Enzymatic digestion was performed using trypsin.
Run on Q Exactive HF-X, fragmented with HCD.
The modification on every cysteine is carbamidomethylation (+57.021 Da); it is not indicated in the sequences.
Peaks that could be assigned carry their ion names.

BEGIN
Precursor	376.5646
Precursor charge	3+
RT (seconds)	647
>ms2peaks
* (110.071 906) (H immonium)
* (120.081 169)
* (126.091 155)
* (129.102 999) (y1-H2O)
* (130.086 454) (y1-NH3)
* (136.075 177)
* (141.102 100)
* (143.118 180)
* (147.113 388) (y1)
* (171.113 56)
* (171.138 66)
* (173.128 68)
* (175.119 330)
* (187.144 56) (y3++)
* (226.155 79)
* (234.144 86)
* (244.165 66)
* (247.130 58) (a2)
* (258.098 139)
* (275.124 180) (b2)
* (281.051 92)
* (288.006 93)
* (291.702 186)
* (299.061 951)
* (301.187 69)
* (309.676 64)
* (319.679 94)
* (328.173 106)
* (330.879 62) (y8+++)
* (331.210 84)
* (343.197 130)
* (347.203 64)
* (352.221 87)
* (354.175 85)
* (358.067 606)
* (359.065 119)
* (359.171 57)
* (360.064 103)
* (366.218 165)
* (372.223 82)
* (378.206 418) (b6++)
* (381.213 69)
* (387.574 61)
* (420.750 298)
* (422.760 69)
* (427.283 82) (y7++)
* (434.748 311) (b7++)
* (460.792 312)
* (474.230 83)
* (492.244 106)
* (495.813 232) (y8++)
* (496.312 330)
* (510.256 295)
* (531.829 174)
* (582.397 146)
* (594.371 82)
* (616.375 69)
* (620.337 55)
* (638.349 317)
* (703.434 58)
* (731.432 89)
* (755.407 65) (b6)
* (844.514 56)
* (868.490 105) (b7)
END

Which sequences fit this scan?
HHVRPQLIK
Confidence: 0.99
Close rivals: none in contention